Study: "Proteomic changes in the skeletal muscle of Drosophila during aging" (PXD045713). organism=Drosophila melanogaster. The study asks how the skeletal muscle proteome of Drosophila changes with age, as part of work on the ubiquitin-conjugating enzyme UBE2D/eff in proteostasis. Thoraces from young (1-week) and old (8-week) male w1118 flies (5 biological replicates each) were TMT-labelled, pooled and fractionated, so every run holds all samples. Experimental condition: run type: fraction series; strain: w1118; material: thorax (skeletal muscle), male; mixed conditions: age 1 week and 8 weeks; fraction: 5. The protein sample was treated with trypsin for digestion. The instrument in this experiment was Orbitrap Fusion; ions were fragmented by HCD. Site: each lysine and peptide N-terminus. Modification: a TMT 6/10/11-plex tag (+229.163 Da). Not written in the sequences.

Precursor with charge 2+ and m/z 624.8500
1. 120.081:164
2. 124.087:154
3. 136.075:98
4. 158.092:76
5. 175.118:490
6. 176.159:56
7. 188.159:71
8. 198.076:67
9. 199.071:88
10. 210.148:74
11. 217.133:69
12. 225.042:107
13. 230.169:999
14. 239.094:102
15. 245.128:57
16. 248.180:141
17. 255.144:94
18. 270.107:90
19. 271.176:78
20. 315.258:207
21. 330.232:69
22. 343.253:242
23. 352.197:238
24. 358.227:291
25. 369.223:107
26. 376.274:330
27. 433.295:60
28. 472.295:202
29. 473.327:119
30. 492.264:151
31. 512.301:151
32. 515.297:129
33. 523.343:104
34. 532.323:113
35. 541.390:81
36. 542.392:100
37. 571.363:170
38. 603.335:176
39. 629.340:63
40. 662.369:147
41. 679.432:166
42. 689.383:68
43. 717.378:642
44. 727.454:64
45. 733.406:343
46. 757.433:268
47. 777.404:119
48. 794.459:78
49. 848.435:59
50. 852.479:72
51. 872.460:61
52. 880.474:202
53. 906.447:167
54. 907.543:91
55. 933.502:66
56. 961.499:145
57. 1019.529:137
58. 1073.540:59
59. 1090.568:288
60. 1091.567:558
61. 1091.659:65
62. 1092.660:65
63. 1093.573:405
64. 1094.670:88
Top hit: IEMNPFLR - 99%
Molecular formula: C54[13C]4H94N13[15N]O14S; Error: -3.6 ppm; Backbone bonds with an ion: 6 of 7; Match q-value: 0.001; Neutral mass: 1247.685 Da; Order not shown by the fragments: P5-F6
Fragment annotation: 230.169 [intact tag]; 717.378 [b4]; 175.118 [y1]; 343.253 [b1]; 315.258 [a1]; 472.295 [b2]; 603.335 [b3]; 906.447 [y7]; 120.081 [immonium F]; 961.499 [b6]; 515.297 [y4-NH3]; 777.404 [y6]; 532.323 [y4]; 271.176 [y2-NH3]; 158.092 [y1-NH3]; 689.383 [a4]; 933.502 [a6]; 629.340 [y5-NH3]